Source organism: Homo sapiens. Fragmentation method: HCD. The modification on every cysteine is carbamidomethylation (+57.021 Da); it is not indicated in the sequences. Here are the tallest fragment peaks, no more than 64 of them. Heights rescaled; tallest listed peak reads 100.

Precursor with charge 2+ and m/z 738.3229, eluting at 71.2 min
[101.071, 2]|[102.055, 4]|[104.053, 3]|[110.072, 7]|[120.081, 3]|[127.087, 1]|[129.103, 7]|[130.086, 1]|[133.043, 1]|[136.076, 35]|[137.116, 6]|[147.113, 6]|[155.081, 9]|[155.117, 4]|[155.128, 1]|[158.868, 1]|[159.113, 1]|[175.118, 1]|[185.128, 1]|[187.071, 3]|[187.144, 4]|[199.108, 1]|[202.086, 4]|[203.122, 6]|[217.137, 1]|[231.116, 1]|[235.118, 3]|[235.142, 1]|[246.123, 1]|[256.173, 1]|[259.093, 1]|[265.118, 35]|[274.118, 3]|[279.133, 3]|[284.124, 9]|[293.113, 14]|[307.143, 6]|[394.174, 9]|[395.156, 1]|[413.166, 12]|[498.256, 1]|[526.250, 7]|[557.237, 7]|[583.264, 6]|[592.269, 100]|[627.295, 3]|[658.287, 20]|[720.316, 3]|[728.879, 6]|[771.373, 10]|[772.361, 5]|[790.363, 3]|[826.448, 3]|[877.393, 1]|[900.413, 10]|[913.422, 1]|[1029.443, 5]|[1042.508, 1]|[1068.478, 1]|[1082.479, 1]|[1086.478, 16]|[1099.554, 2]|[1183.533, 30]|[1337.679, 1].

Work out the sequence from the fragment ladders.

The precursor appears at m/z 738.3229 with charge 2+; its neutral mass is 1474.631 Da.

Take water plus a proton (19.018) as the start and read the y series from the C-terminus:
y1 147.113: +128.095 = K
y2 307.143: +160.030 = C(+57.02)
y3 394.174: +87.031 = S
y4 557.237: +163.063 = Y
y5 658.287: +101.050 = T
y6 771.373: +113.086 = L/I
y7 900.413: +129.040 = E
y8 1029.443: +129.030 = E
y9 1086.478: +57.035 = G
y10 1183.533: +97.055 = P
MH+ - last y ion: 292.11 = a gap that could be E + Y

b series, N-terminal end first, starting from the mass of a proton (1.007):
b2 293.113: +292.106 = a gap that could be E + Y
b ion 1082.479: +789.366 = a gap of unknown composition
Going from the last b ion to the whole peptide (MH+ minus water): 375.15 = a gap of unknown composition

The steps fix (292.106 Da)PGEELTYSCK, where a mass stands for residues that they leave open. I and L are not distinguished.

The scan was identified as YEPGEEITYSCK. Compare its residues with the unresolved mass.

- YE: calculated 292.106, observed 292.106
Its calculated mass is 1474.629 Da, and the precursor gives 1474.631.

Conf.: 99%
Matched peaks: 147.113 = y1, 307.143 = y2, 394.174 = y3, 557.237 = y4, 658.287 = y5, 771.373 = y6, 900.413 = y7, 1029.443 = y8, 1086.478 = y9, 1183.533 = y10, 592.269 = y10++, 293.113 = b2, 1082.479 = b9, 129.103 = y1-H2O, 130.086 = y1-NH3, 1068.478 = y9-H2O, 583.264 = y10-H2O++, 265.118 = a2, 127.087 = internal PG-CO, 155.081 = internal PG, 187.071 = internal GE, 259.093 = internal EE, 284.124 = internal EPG, 413.166 = internal EPGE, 526.250 = internal PGEEI, 627.295 = internal PGEEIT, 102.055 = imm E, 133.043 = imm C(cam), 136.076 = imm Y